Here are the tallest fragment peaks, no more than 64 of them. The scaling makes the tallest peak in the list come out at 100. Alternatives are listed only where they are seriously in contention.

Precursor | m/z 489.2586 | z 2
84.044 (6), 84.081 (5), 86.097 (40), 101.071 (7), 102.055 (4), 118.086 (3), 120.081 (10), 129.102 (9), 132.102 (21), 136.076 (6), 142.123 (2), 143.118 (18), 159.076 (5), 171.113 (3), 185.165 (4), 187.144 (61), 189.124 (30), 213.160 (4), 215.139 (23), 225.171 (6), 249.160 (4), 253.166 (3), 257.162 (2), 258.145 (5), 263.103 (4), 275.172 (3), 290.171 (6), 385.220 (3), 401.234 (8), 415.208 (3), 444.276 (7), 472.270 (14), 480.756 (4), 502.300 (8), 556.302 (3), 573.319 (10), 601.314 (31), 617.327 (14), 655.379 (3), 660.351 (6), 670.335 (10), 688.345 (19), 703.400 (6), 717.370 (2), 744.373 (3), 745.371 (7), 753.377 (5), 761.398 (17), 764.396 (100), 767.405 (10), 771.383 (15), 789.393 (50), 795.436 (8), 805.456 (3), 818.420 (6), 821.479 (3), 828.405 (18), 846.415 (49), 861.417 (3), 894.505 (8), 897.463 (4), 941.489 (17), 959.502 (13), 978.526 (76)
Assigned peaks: 132.102 (y1) | 189.124 (y2) | 290.171 (y3) | 401.234 (b3) | 472.270 (b4) | 601.314 (b5) | 688.345 (b6) | 789.393 (b7) | 846.415 (b8) | 171.113 (y2-H2O) | 253.166 (b2-NH3) | 670.335 (b6-H2O) | 771.383 (b7-H2O) | 828.405 (b8-H2O) | 444.276 (a4) | 573.319 (a5) | 660.351 (a6) | 761.398 (a7) | 818.420 (a8) | 84.044 (immonium E-H2O) | 86.097 (immonium L/I) | 102.055 (immonium E)
Proposed peptide: RLMAESTGL, 99%
Mods: none; Formula: C40H72N12O14S; Calculated mass: 976.5012 Da; Precursor error: +1.5 ppm; Intensity explained: 43%; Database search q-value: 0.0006; Protein match: TAF6-like RNA polymerase II p300/CBP-associated factor-associated factor 65 kDa subunit 6L (TAF6L, Q9Y6J9); Order taken from the database: R1-M3

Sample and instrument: Organism: Homo sapiens. Conditions of this sample: run type: fraction series; strain: SK-N-MC expressing HLA-A*02:01; material: cells; health: Ewing sarcoma; treatment: untreated; extract: HLA class I peptides (bb7.2 immunoprecipitation); fraction: 7. Digestion enzyme: none used. MS used: Orbitrap Fusion.